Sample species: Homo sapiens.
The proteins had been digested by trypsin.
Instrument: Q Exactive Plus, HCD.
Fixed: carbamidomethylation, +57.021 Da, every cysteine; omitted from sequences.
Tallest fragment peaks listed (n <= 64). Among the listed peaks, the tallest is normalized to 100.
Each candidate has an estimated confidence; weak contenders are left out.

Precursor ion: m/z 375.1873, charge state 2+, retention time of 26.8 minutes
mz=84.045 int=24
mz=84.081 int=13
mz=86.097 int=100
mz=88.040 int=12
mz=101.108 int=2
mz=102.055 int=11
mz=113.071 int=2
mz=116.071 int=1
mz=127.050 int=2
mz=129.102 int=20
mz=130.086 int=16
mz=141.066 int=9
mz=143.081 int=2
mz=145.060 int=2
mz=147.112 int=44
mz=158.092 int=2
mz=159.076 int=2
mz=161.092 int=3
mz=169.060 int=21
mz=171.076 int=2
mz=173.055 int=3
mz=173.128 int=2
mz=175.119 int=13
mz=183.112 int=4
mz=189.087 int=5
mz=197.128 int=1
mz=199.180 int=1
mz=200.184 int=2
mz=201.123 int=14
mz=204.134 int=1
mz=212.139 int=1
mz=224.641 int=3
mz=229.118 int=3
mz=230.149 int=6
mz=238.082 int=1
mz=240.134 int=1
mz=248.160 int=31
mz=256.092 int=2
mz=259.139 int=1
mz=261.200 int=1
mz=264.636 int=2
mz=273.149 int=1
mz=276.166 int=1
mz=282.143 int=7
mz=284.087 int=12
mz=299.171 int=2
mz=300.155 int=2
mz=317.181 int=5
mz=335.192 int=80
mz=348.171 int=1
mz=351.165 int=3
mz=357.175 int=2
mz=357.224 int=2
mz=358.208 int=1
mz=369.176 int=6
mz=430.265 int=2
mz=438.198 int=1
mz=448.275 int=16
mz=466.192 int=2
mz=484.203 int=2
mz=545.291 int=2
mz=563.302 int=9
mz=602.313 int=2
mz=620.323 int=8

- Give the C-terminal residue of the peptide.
  Lysine, K.

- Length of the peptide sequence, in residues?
  Length: 7 residues.

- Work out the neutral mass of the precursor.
  748.360 Da [(m/z − 1.00728) × 2].

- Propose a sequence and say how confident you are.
  EGDLSTK
Match confidence: 0.99
Other candidates: none

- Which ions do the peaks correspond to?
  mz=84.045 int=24 [E-18 immonium]
mz=84.081 int=13 [K-17 immonium]
mz=86.097 int=100 [L/I immonium]
mz=88.040 int=12 [D immonium]
mz=101.108 int=2 [K immonium]
mz=102.055 int=11 [a1]
mz=113.071 int=2 [unassigned]
mz=116.071 int=1 [unassigned]
mz=127.050 int=2 [unassigned]
mz=129.102 int=20 [y1-18]
mz=130.086 int=16 [y1-17]
mz=141.066 int=9 [unassigned]
mz=143.081 int=2 [unassigned]
mz=145.060 int=2 [internal GD-28]
mz=147.112 int=44 [y1]
mz=158.092 int=2 [unassigned]
mz=159.076 int=2 [a2]
mz=161.092 int=3 [internal ST-28]
mz=169.060 int=21 [b2-18]
mz=171.076 int=2 [internal ST-18]
mz=173.055 int=3 [internal GD]
mz=173.128 int=2 [internal LS-28]
mz=175.119 int=13 [unassigned]
mz=183.112 int=4 [internal LS-18]
mz=189.087 int=5 [internal ST]
mz=197.128 int=1 [unassigned]
mz=199.180 int=1 [unassigned]
mz=200.184 int=2 [unassigned]
mz=201.123 int=14 [internal LS]
mz=204.134 int=1 [unassigned]
mz=212.139 int=1 [unassigned]
mz=224.641 int=3 [y4(2+)]
mz=229.118 int=3 [internal DL]
mz=230.149 int=6 [y2-18]
mz=238.082 int=1 [unassigned]
mz=240.134 int=1 [unassigned]
mz=248.160 int=31 [y2]
mz=256.092 int=2 [unassigned]
mz=259.139 int=1 [unassigned]
mz=261.200 int=1 [unassigned]
mz=264.636 int=2 [unassigned]
mz=273.149 int=1 [y5-18(2+)]
mz=276.166 int=1 [unassigned]
mz=282.143 int=7 [unassigned]
mz=284.087 int=12 [b3-18]
mz=299.171 int=2 [unassigned]
mz=300.155 int=2 [unassigned]
mz=317.181 int=5 [y3-18]
mz=335.192 int=80 [y3]
mz=348.171 int=1 [unassigned]
mz=351.165 int=3 [unassigned]
mz=357.175 int=2 [unassigned]
mz=357.224 int=2 [unassigned]
mz=358.208 int=1 [unassigned]
mz=369.176 int=6 [unassigned]
mz=430.265 int=2 [y4-18]
mz=438.198 int=1 [unassigned]
mz=448.275 int=16 [y4]
mz=466.192 int=2 [unassigned]
mz=484.203 int=2 [b5-18]
mz=545.291 int=2 [y5-18]
mz=563.302 int=9 [y5]
mz=602.313 int=2 [y6-18]
mz=620.323 int=8 [y6]

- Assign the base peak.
  The ion L/I immonium accounts for m/z 86.097: the immonium ion of leucine or isoleucine.

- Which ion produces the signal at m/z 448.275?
  The identity of the m/z 448.275 peak is y4: the last 4 residues (LSTK), charge 1+.